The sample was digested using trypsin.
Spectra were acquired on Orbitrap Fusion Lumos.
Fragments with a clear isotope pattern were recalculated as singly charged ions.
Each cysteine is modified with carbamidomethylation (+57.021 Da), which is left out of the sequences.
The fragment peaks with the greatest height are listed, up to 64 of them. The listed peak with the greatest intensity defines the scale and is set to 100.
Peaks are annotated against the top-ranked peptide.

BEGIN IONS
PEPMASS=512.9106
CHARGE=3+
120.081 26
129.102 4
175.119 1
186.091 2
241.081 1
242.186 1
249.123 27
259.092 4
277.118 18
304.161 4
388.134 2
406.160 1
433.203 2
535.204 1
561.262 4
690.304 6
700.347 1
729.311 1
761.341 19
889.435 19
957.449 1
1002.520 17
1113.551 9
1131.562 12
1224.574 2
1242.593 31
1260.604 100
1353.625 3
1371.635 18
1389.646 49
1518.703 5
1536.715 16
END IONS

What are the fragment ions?
- 175.119: y1 +R
- 304.161: y2 +E
- 433.203: y3 +E
- 561.262: y4 +Q
- 690.304: y5 +E
- 761.341: y6 +A
- 889.435: y7 +K
- 1002.520: y8 +I
- 1131.562: y9 +E
- 1260.604: y10 +E
- 1389.646: y11 +E
- 277.118: b2 +FE
- 406.160: b3 +E
- 535.204: b4 +E
- 1113.551: y9-H2O
- 1242.593: y10-H2O
- 1371.635: y11-H2O
- 249.123: a2
- 1536.715: precursor
- 241.081: internal EE-H2O
- 242.186: internal IK
- 259.092: internal EE
- 388.134: internal EEE
- 120.081: immonium F

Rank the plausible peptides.
FEEEIKAEQEER (0.99)

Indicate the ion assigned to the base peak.
The peak at m/z 1260.604 comes from y10, that is, the last 10 residues (EEIKAEQEER), charge 1+.

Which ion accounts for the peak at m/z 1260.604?
That peak, m/z 1260.604, is y10: the last 10 residues (EEIKAEQEER), charge 1+.

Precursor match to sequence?
The error is -0.3 ppm, given a calculated m/z of 512.9107.

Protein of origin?
EF-hand domain-containing protein D2 (Efhd2, Q9D8Y0), residues 207 to 218.